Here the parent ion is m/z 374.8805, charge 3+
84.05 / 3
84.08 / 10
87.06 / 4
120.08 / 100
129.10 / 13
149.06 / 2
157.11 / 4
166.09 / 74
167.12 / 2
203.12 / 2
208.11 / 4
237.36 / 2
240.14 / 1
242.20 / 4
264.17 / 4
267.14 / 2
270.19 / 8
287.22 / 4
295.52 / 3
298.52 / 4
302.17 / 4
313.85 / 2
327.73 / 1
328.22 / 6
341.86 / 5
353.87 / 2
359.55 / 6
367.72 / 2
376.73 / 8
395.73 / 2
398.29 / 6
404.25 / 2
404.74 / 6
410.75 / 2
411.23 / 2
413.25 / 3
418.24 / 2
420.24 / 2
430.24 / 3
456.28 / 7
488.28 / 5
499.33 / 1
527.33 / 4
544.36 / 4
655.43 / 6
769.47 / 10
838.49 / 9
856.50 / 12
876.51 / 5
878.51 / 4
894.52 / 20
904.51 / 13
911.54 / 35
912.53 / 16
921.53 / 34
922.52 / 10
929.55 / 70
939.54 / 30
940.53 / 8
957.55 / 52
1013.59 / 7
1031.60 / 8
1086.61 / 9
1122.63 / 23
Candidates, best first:
* RLKEKNSTF (firm)
PTMs: none
Monoisotopic mass: 1121.6193 Da
Error: +0.3 ppm
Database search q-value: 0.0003
From protein: Serine/threonine-protein kinase WNK3 (WNK3, Q9BYP7)
Fragment assignments: {"y1": 166.09, "y2": 267.14, "b2": 270.19, "b3": 398.29, "b4": 527.33, "b4²⁺": 264.17, "b5": 655.43, "b5²⁺": 328.22, "b6": 769.47, "b7": 856.50, "b8": 957.55, "b6-NH3²⁺": 376.73, "b7-H2O": 838.49, "b7-NH3²⁺": 420.24, "b8-H2O": 939.54, "a2": 242.20, "a4": 499.33, "a8": 929.55, "p": 1122.63, "Imm-E-H2O": 84.05, "Imm-K-NH3": 84.08, "Imm-N": 87.06, "Imm-F": 120.08}

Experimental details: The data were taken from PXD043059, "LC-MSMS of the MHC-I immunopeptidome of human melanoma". Sample species: Homo sapiens. These peptides were analyzed without prior protease digestion. The measurements were made on orbitrap.